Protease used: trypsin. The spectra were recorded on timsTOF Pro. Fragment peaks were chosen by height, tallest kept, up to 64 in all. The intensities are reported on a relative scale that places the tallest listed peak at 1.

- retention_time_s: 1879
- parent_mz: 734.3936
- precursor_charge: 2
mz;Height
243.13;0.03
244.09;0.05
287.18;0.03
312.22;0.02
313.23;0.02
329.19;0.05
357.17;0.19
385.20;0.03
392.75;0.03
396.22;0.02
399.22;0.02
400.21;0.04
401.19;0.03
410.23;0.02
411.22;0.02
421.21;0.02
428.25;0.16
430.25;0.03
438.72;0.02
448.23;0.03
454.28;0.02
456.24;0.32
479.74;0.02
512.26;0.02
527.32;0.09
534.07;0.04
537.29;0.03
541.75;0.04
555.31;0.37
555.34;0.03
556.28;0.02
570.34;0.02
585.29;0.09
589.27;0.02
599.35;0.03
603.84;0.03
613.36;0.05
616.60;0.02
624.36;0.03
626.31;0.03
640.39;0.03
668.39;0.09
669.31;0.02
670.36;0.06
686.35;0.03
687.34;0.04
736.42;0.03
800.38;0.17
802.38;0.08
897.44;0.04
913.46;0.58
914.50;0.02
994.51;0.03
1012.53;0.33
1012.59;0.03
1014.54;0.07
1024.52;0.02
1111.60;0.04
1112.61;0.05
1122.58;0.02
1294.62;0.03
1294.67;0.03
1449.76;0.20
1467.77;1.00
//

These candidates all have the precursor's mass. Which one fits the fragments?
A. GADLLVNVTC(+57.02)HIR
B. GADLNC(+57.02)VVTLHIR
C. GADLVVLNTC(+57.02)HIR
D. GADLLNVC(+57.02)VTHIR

Select C (GADLVVLNTC(+57.02)HIR).

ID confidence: near certain, 99%
Annotation: y4+ at 585.29; y5+ at 686.35; y6+ at 800.38; y7+ at 913.46; y8+ at 1012.53; y9+ at 1111.60; y11++ at 670.36; b3+ at 244.09; b4+ at 357.17; b5+ at 456.24; b6+ at 555.31; b7+ at 668.39; y5-NH3+ at 669.31; y7-H2O++ at 448.23; y8-H2O+ at 994.51; y10-H2O++ at 603.84; a5+ at 428.25; a6+ at 527.32; prec+ at 1467.77; internal ADLV at 399.22